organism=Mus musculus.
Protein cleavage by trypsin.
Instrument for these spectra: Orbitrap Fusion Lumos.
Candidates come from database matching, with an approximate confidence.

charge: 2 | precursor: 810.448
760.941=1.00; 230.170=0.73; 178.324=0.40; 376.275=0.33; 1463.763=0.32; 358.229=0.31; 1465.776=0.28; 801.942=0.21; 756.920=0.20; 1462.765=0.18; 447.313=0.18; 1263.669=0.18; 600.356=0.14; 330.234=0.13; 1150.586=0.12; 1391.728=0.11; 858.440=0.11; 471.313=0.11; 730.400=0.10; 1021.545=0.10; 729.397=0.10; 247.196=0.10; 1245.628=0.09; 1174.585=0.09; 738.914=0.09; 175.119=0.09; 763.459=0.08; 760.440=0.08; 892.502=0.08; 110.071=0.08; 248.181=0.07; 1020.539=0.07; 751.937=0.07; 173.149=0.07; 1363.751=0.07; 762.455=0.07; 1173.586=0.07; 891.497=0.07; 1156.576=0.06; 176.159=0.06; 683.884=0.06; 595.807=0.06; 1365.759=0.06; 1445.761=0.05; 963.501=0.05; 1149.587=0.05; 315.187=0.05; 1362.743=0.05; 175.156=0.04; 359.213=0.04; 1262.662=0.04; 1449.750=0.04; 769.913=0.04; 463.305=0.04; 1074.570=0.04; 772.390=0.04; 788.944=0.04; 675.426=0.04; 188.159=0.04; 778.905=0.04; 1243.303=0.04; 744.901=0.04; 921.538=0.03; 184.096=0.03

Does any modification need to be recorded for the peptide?
Yes. Modification list: a TMT 6/10/11-plex tag on the N-terminus, succinylation on K7 and a TMT 6/10/11-plex tag on K9.

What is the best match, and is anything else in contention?
(+229.16)-QLEEESK(+100.02)AK(+229.16)
Estimated confidence: highly likely
Alternatives: none in contention

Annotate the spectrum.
{"376.275": "y1", "447.313": "y2", "675.426": "y3", "762.455": "y4", "891.497": "y5", "1020.539": "y6", "1149.587": "y7", "1262.662": "y8", "358.229": "b1", "471.313": "b2", "600.356": "b3", "729.397": "b4", "858.440": "b5", "1173.586": "b7", "330.234": "a1", "801.942": "precursor-NH3(2+)", "230.170": "whole tag", "1174.585": "b7+i"}